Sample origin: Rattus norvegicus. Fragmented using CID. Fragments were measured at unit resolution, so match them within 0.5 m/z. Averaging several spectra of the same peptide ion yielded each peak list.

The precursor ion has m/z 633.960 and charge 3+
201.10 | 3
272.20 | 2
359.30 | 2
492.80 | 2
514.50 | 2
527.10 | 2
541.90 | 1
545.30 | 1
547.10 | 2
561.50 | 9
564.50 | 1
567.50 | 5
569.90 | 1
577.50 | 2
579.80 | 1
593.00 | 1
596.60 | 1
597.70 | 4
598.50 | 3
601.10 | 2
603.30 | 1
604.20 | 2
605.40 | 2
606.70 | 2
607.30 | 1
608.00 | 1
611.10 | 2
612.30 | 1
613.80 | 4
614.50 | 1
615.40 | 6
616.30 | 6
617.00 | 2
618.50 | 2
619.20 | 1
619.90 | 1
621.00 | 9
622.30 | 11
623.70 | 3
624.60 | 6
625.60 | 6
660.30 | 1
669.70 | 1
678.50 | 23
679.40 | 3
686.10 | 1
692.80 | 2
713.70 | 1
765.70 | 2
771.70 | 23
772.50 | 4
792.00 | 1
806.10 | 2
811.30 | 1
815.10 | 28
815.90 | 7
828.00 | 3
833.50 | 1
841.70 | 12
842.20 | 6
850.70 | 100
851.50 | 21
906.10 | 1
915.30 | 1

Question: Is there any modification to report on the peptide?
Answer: Yes: carbamidomethylation on C12.

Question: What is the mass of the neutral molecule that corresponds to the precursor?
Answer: Applying (m/z − 1.00728) × 3 yields 1898.858 Da.

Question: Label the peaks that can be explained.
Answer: 577.50 [y10²⁺]; 621.00 [y11²⁺ +S]; 678.50 [y12²⁺ +D]; 771.70 [y13²⁺ +W]; 815.10 [y14²⁺ +S]; 850.70 [y15²⁺ +A]; 201.10 [b2 +AE]; 272.20 [b3 +A]; 359.30 [b4 +S]; 561.50 [y15-H2O³⁺]; 841.70 [y15-H2O²⁺ or y15-NH3²⁺]

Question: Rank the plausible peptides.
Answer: AEASWDSAVHNC(+57.02)PQLSK (prob. 0.99)

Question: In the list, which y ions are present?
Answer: y10, y11, y12, y13, y14 and y15.

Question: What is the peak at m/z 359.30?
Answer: The ion observed at m/z 359.30 is b4. It represents the first 4 residues (AEAS), charge 1+.

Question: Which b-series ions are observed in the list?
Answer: b2, b3 and b4.